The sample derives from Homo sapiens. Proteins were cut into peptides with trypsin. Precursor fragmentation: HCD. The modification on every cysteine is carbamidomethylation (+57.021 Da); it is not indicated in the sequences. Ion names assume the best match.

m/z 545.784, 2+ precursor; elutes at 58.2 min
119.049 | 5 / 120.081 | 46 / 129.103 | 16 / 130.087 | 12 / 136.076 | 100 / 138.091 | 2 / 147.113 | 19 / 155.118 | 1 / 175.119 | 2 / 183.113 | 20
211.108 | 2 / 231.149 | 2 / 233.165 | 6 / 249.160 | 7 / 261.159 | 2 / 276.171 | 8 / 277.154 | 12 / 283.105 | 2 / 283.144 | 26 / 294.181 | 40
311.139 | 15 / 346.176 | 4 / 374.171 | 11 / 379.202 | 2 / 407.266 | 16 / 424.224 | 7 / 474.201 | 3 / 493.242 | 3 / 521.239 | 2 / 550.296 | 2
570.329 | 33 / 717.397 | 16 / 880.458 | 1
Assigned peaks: 120.081: imm. F, 129.103: y1-H2O, 130.087: y1-NH3, 136.076: imm. Y, 147.113: y1, 183.113: a2, 211.108: b2, 233.165: internal-LF-CO, 261.159: internal-LF, 276.171: y2-H2O, 277.154: y2-NH3, 283.144: internal-YF-CO, 294.181: y2, 311.139: internal-YF, 346.176: a3, 374.171: b3, 407.266: y3, 424.224: internal-FYL, 474.201: internal-YFY, 493.242: a4, 521.239: b4, 570.329: y4, 717.397: y5, 880.458: y6
Peptide: (-17.03)-QVYFYLFK - 99%
Calculated mass: 1089.5535 Da; Intensity explained: 94%; Bond coverage: 6 of 7; Residues the ladder does not order: Q1-V2